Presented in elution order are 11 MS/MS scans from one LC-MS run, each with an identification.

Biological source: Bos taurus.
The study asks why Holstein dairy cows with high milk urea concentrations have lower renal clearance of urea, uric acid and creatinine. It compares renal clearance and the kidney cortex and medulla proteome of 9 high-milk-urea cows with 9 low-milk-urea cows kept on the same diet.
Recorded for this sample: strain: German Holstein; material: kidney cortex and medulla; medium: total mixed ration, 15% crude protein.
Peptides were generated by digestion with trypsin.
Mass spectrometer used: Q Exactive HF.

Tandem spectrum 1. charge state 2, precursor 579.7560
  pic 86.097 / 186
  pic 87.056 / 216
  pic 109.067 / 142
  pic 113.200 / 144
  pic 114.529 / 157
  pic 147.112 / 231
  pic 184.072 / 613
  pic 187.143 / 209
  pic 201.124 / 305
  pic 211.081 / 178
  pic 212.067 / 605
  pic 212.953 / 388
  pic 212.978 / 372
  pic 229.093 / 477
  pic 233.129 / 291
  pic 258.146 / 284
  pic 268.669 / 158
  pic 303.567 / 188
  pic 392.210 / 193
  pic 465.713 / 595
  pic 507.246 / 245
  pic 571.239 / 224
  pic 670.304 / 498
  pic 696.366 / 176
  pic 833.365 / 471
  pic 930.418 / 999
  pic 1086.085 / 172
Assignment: NNPYYDASSK
How sure: 99%
Modifications: none
Chemical formula: C50H71N13O19
Monoisotopic mass: 1157.4989 Da
Precursor neutral mass: 1157.497 Da
Ion assignments:
| m/z | ion |
|---|---|
| 147.112 | y1+ |
| 392.210 | y4+ |
| 670.304 | y6+ |
| 833.365 | y7+ |
| 930.418 | y8+ |
| 465.713 | y8++ |
| 229.093 | b2+ |
| 211.081 | b2-H2O+ |
| 212.067 | b2-NH3+ |
| 87.056 | a1+ |
| 571.239 | precursor-NH3++ |

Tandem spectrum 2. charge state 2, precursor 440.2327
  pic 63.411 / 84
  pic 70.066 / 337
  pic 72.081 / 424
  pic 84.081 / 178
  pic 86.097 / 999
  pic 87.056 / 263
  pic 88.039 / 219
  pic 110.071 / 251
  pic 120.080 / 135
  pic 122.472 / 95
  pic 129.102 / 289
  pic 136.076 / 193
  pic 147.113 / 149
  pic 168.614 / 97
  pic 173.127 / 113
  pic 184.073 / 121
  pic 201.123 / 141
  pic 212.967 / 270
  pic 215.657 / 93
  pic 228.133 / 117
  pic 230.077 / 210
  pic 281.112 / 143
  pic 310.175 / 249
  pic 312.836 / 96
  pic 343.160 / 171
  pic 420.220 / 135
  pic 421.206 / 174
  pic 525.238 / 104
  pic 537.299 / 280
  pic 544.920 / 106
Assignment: NDIVQYK
How sure: 90%
Modifications: none
Chemical formula: C39H62N10O13
Monoisotopic mass: 878.4498 Da
Precursor neutral mass: 878.451 Da
Ion assignments:
| m/z | ion |
|---|---|
| 147.113 | y1+ |
| 310.175 | y2+ |
| 537.299 | y4+ |
| 230.077 | b2+ |
| 343.160 | b3+ |
| 129.102 | y1-H2O+ |
| 420.220 | y3-H2O+ |
| 421.206 | y3-NH3+ |
| 87.056 | a1+ |
| 228.133 | internal VQ |
| 72.081 | V immonium |
| 84.081 | K-NH3 immonium |
| 86.097 | L/I immonium |
| 88.039 | D immonium |
| 136.076 | Y immonium |

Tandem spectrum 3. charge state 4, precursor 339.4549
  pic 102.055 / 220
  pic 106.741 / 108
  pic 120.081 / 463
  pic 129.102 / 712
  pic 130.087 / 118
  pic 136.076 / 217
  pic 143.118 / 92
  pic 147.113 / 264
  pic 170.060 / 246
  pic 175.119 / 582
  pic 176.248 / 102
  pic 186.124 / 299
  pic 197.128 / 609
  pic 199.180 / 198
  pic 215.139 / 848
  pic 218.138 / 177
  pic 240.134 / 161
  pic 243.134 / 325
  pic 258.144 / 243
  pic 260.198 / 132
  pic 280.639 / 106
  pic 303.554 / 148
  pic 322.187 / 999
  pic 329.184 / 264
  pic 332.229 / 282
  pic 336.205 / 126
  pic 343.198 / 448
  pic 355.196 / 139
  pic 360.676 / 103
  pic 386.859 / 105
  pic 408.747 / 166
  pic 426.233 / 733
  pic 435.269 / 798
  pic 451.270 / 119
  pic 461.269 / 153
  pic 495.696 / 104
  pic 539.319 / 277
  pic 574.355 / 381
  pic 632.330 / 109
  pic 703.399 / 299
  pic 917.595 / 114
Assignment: KEPALLELEGKK
How sure: 99%
Modifications: none
Chemical formula: C61H107N15O19
Monoisotopic mass: 1353.7868 Da
Precursor neutral mass: 1353.790 Da
Ion assignments:
| m/z | ion |
|---|---|
| 147.113 | y1+ |
| 332.229 | y3+ |
| 461.269 | y4+ |
| 574.355 | y5+ |
| 703.399 | y6+ |
| 408.747 | y7++ |
| 258.144 | b2+ |
| 355.196 | b3+ |
| 426.233 | b4+ |
| 539.319 | b5+ |
| 129.102 | y1-H2O+ |
| 130.087 | y1-NH3+ |
| 343.198 | y6-H2O++ |
| 240.134 | b2-H2O+ |
| 102.055 | E immonium |

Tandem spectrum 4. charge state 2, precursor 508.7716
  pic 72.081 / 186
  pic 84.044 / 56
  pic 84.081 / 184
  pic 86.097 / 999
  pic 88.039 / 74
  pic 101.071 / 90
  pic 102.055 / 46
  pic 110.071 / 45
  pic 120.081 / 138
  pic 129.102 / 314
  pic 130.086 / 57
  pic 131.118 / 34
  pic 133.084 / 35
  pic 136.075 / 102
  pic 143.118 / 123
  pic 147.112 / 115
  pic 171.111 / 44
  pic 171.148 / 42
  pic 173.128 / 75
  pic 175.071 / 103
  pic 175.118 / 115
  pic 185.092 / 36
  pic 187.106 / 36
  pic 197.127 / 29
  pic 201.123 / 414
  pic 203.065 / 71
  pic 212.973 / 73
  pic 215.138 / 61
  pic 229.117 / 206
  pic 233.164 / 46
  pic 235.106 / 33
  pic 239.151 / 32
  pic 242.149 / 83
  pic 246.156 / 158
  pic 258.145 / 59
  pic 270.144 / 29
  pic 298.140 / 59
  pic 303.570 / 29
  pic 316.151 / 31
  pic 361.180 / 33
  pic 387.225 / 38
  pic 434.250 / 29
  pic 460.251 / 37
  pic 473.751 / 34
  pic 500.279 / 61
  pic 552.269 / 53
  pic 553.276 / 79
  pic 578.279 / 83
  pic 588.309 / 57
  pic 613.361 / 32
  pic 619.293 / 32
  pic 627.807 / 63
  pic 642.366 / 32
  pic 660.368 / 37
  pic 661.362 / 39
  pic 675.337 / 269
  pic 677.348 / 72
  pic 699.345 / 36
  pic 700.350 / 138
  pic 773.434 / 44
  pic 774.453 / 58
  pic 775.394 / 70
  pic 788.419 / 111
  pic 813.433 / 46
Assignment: DIISQVDAR
How sure: 99%
Modifications: none
Chemical formula: C42H73N13O16
Monoisotopic mass: 1015.5298 Da
Precursor neutral mass: 1015.529 Da
Ion assignments:
| m/z | ion |
|---|---|
| 175.118 | y1+ |
| 246.156 | y2+ |
| 361.180 | y3+ |
| 460.251 | y4+ |
| 588.309 | y5+ |
| 675.337 | y6+ |
| 788.419 | y7+ |
| 229.117 | b2+ |
| 88.039 | a1+ |
| 201.123 | a2+ |
| 72.081 | V immonium |
| 84.044 | Q-NH3 immonium |
| 86.097 | L/I immonium |
| 101.071 | Q immonium |

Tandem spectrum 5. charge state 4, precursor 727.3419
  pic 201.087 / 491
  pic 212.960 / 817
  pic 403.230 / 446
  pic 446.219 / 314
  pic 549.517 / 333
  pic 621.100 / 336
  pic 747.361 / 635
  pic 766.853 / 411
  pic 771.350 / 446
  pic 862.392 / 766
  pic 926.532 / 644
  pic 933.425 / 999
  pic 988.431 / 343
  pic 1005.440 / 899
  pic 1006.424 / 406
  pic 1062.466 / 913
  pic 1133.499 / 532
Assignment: LGSTEETATDVQTQAQLAEADSQEAGQK
How sure: 90%
Modifications: none
Chemical formula: C117H192N34O52
Monoisotopic mass: 2905.3425 Da
Precursor neutral mass: 2905.338 Da
Ion assignments:
| m/z | ion |
|---|---|
| 403.230 | y4+ |
| 747.361 | y7+ |
| 862.392 | y8+ |
| 933.425 | y9+ |
| 1062.466 | y10+ |
| 1133.499 | y11+ |
| 1005.440 | b10+ |
| 771.350 | b8-H2O+ |
| 201.087 | internal AE |

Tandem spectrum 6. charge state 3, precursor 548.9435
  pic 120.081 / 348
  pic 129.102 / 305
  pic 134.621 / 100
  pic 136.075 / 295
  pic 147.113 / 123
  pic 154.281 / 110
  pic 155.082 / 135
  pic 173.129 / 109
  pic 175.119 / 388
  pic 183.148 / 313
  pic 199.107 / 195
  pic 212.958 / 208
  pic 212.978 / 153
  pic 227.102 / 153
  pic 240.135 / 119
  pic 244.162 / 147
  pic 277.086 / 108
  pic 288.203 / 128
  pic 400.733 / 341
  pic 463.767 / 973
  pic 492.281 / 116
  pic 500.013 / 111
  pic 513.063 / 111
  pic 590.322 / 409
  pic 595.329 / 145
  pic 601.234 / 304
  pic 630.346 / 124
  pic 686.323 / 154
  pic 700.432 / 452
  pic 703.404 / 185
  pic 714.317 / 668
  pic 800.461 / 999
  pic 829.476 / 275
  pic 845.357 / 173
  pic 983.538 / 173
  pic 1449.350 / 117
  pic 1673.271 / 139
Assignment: HENYGLMPLNSTLR
How sure: 99%
Modifications: none
Chemical formula: C71H113N21O22S
Monoisotopic mass: 1643.8090 Da
Precursor neutral mass: 1643.809 Da
Ion assignments:
| m/z | ion |
|---|---|
| 175.119 | y1+ |
| 288.203 | y2+ |
| 590.322 | y5+ |
| 703.404 | y6+ |
| 800.461 | y7+ |
| 400.733 | y7++ |
| 601.234 | b5+ |
| 714.317 | b6+ |
| 845.357 | b7+ |
| 686.323 | a6+ |
| 136.075 | Y immonium |

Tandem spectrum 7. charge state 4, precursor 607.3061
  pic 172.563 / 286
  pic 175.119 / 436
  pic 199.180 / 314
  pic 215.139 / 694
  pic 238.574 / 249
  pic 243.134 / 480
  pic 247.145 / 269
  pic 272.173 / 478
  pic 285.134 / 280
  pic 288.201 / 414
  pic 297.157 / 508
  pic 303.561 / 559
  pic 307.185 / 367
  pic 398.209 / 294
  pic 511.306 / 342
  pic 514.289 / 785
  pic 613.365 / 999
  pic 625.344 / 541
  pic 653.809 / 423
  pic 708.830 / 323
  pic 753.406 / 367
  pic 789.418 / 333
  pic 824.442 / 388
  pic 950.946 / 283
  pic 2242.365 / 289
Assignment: FHILNQAPAQPASDM[+15.9949]FQLEPR
How sure: 99%
Modifications: oxidation on M15
Chemical formula: C108H164N30O32S
Monoisotopic mass: 2425.1849 Da
Precursor neutral mass: 2425.195 Da
Ion assignments:
| m/z | ion |
|---|---|
| 175.119 | y1+ |
| 272.173 | y2+ |
| 514.289 | y4+ |
| 789.418 | y6+ |
| 653.809 | y11++ |
| 285.134 | b2+ |
| 511.306 | b4+ |
| 625.344 | b5+ |
| 753.406 | b6+ |
| 824.442 | b7+ |
| 708.830 | y12-H2O++ |
| 247.145 | b4-H2O++ |
| 215.139 | internal LE-CO |
| 243.134 | internal LE |
| 297.157 | internal QAP |

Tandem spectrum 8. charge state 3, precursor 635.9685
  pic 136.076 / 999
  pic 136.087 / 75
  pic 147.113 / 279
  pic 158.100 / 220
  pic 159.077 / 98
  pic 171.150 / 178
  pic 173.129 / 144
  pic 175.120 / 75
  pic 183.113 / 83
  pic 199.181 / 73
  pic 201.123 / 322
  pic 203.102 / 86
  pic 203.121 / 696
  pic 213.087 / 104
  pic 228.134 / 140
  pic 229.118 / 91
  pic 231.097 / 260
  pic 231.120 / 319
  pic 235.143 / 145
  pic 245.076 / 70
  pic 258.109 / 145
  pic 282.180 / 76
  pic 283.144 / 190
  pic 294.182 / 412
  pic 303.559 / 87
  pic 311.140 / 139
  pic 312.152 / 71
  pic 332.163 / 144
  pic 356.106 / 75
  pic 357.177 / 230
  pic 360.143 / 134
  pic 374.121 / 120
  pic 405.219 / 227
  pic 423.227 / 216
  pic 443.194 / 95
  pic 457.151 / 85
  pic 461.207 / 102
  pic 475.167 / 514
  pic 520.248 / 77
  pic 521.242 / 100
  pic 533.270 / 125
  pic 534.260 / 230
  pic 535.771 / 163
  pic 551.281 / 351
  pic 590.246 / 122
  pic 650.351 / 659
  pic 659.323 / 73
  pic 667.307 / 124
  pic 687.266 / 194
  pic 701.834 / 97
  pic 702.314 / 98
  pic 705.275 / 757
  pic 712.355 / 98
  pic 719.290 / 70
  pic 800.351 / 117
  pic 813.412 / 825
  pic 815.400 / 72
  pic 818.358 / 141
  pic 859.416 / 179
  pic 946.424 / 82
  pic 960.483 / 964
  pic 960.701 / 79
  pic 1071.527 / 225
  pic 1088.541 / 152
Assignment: MVTEEDIQFYVQEFK
How sure: 99%
Modifications: none
Chemical formula: C87H128N18O28S
Monoisotopic mass: 1904.8866 Da
Precursor neutral mass: 1904.884 Da
Ion assignments:
| m/z | ion |
|---|---|
| 147.113 | y1+ |
| 294.182 | y2+ |
| 423.227 | y3+ |
| 551.281 | y4+ |
| 650.351 | y5+ |
| 813.412 | y6+ |
| 960.483 | y7+ |
| 1088.541 | y8+ |
| 231.120 | b2+ |
| 332.163 | b3+ |
| 461.207 | b4+ |
| 590.246 | b5+ |
| 705.275 | b6+ |
| 818.358 | b7+ |
| 946.424 | b8+ |
| 405.219 | y3-H2O+ |
| 533.270 | y4-H2O+ |
| 534.260 | y4-NH3+ |
| 1071.527 | y8-NH3+ |
| 535.771 | y8-H2O++ |
| 443.194 | b4-H2O+ |
| 687.266 | b6-H2O+ |
| 800.351 | b7-H2O+ |
| 203.121 | a2+ |
| 173.129 | internal VT-CO |
| 183.113 | internal VT-H2O |
| 201.123 | internal VT |
| 203.102 | internal TE-CO |
| 213.087 | internal TE-H2O |
| 228.134 | internal VQ |
| 229.118 | internal DI |
| 231.097 | internal TE |
| 245.076 | internal ED |
| 258.109 | internal QE |
| 283.144 | internal FY-CO |
| 311.140 | internal FY |
| 356.106 | internal EED-H2O |
| 357.177 | internal DIQ |
| 374.121 | internal EED |
| 475.167 | internal TEED |
| 136.076 | Y immonium |

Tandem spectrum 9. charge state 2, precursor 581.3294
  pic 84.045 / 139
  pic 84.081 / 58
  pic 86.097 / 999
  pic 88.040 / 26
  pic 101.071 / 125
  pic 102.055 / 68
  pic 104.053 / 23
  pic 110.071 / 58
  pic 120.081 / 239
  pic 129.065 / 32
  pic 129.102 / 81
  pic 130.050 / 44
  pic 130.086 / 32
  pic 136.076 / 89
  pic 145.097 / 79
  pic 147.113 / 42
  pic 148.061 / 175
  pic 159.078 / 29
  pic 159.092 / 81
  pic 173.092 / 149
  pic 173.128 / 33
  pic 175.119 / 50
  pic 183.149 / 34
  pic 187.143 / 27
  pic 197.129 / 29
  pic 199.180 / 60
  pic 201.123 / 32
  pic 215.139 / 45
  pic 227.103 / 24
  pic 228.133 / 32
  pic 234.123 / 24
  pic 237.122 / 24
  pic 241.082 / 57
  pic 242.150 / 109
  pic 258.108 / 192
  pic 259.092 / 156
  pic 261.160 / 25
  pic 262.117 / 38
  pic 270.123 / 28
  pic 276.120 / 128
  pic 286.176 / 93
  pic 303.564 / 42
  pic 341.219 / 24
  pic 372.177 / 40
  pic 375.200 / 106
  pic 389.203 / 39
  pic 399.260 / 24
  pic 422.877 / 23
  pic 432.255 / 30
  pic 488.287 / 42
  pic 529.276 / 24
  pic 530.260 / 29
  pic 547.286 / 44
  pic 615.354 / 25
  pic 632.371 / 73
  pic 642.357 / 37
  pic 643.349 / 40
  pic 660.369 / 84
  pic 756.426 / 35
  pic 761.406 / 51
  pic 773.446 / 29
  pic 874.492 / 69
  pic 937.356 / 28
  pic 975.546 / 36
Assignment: TALINFLLQE
How sure: 99%
Modifications: none
Chemical formula: C54H88N12O16
Monoisotopic mass: 1160.6441 Da
Precursor neutral mass: 1160.644 Da
Ion assignments:
| m/z | ion |
|---|---|
| 148.061 | y1+ |
| 276.120 | y2+ |
| 389.203 | y3+ |
| 173.092 | b2+ |
| 286.176 | b3+ |
| 399.260 | b4+ |
| 660.369 | b6+ |
| 130.050 | y1-H2O+ |
| 258.108 | y2-H2O+ |
| 259.092 | y2-NH3+ |
| 372.177 | y3-NH3+ |
| 642.357 | b6-H2O+ |
| 643.349 | b6-NH3+ |
| 756.426 | b7-NH3+ |
| 145.097 | a2+ |
| 228.133 | internal IN |
| 234.123 | internal NF-CO |
| 242.150 | internal LQ |
| 261.160 | internal FL |
| 262.117 | internal NF |
| 341.219 | internal LIN |
| 375.200 | internal INF |
| 488.287 | internal LINF |
| 84.045 | E-H2O immonium |
| 86.097 | L/I immonium |
| 101.071 | Q immonium |
| 102.055 | E immonium |
| 120.081 | F immonium |

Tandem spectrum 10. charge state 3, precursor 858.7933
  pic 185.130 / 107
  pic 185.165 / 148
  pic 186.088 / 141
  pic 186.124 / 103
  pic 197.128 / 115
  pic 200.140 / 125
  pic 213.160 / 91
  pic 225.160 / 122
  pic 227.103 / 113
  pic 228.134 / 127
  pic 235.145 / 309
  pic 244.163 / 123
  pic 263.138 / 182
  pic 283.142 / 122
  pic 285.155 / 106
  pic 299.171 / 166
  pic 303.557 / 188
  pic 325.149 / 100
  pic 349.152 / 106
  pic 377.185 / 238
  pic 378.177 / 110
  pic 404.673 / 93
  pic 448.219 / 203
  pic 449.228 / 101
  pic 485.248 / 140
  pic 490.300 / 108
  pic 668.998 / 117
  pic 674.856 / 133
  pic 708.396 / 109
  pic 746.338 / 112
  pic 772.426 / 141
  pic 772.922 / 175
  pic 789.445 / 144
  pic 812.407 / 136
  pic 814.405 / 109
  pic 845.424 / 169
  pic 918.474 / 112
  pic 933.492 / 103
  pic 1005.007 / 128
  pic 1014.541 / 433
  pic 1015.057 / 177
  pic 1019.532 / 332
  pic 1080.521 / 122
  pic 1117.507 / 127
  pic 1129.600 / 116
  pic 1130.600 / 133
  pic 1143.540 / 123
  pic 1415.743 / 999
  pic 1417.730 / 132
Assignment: VYNAVANLWKPWLTEDAITTLR
How sure: 90%
Modifications: none
Chemical formula: C120H184N30O33
Monoisotopic mass: 2573.3642 Da
Precursor neutral mass: 2573.358 Da
Ion assignments:
| m/z | ion |
|---|---|
| 490.300 | y4+ |
| 789.445 | y7+ |
| 918.474 | y8+ |
| 1019.532 | y9+ |
| 1415.743 | y12+ |
| 772.426 | y13++ |
| 1014.541 | y17++ |
| 263.138 | b2+ |
| 377.185 | b3+ |
| 448.219 | b4+ |
| 186.124 | y3-H2O++ |
| 235.145 | a2+ |
| 185.130 | internal AI |
| 186.088 | internal NA |
| 200.140 | internal NL-CO |
| 228.134 | internal NL |
| 285.155 | internal NAV |
| 299.171 | internal ANL |
| 349.152 | internal YNA |
| 485.248 | internal ANLW |
| 772.922 | y13++ M+1 |

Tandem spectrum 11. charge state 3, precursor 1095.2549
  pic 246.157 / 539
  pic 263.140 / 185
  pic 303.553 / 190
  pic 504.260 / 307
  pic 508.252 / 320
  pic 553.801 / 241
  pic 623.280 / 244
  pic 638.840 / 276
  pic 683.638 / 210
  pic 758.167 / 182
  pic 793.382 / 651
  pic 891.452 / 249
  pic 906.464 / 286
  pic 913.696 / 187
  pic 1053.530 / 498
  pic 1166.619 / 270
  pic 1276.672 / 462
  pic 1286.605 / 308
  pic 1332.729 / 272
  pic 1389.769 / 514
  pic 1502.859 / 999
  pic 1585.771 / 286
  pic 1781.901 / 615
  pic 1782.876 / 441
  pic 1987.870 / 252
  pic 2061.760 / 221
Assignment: GIPLTLSHQTEVILPVTGSSSIFLGIDFDAR
How sure: 90%
Modifications: none
Chemical formula: C149H239N37O46
Monoisotopic mass: 3282.7500 Da
Precursor neutral mass: 3282.743 Da
Ion assignments:
| m/z | ion |
|---|---|
| 246.157 | y2+ |
| 508.252 | y4+ |
| 623.280 | y5+ |
| 793.382 | y7+ |
| 906.464 | y8+ |
| 1053.530 | y9+ |
| 1166.619 | y10+ |
| 1585.771 | y15+ |
| 1781.901 | y17+ |
| 891.452 | y17++ |
| 1276.672 | b12+ |
| 638.840 | b12++ |
| 1389.769 | b13+ |
| 1502.859 | b14+ |